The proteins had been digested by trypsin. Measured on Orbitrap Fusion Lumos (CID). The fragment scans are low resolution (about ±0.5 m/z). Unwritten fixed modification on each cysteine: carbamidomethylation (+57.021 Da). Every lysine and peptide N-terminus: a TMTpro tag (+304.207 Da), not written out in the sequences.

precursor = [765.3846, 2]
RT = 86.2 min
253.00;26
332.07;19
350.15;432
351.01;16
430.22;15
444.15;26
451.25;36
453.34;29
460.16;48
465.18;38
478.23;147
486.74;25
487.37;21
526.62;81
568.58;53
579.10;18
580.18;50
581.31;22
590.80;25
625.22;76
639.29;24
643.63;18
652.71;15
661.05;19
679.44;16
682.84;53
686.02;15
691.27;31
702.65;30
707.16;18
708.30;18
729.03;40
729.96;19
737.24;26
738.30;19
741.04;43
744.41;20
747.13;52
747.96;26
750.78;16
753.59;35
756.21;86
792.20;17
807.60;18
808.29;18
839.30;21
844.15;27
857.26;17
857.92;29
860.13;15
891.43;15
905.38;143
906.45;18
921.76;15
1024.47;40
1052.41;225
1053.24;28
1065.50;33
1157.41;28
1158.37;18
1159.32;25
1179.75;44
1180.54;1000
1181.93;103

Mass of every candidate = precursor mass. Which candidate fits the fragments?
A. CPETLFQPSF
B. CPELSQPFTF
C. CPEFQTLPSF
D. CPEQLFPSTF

Best fit: A
b and y ion matches: 13 for A, 6 for B, 7 for C and 5 for D.

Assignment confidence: 99%
Labelled peaks: b7 (1180.54); y3 (350.15); b6 (1052.41); y4 (478.23); b5 (905.38); precursor-H2O++ (756.21); y5 (625.22); y4-H2O (460.16); a6 (1024.47); b1 (465.18); y9 (1065.50); b3 (691.27); b6 isotope (1053.24); y2 (253.00); y7 (839.30); b5 isotope (906.45); y3 isotope (351.01)